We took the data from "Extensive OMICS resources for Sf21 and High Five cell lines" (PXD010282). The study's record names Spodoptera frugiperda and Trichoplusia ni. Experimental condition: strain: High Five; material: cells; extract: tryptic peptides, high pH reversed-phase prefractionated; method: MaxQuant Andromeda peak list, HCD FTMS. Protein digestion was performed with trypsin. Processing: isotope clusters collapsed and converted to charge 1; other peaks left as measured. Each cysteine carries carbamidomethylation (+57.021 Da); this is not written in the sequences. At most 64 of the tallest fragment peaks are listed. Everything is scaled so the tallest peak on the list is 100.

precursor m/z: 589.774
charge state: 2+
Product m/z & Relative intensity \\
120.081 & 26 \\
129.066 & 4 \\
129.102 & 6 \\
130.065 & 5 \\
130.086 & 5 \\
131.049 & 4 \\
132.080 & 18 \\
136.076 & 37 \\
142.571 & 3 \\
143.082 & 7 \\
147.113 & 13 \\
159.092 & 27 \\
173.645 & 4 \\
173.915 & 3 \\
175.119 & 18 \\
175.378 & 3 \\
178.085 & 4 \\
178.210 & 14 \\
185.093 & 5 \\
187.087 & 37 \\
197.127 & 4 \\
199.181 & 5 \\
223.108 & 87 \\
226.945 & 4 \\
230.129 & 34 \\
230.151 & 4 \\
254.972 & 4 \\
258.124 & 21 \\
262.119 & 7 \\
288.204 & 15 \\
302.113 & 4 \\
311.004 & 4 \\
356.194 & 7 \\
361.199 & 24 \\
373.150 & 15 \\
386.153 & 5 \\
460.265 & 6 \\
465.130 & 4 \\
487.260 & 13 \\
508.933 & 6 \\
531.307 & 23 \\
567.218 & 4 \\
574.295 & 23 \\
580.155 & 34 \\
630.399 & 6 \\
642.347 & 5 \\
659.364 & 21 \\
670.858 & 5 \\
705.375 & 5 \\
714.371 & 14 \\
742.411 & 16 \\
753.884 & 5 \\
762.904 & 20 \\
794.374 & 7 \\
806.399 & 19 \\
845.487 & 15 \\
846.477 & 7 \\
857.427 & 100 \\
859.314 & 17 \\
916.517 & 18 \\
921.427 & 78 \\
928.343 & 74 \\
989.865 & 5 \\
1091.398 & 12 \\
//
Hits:
1. AWDM[Oxidation]QAVWR	near certain
Monoisotopic mass: 1177.5339 Da
Explained intensity: 37%
Bonds covered: 7 of 8
Source protein: Leucine carboxyl methyltransferase 1 (LOC113500944, A0A7E5WAM0)
Protein positions: 263-271
Species: Trichoplusia ni
Residues whose order the peaks leave open: A1-W2
Explained peaks:
y1	175.119
y2	361.199
y3	460.265
y4	531.307
y5	659.364
y6	806.399
y7	921.427
b2	258.124
b3	373.150
y7-CH4SO	857.427
a2	230.129
Imm-W	159.092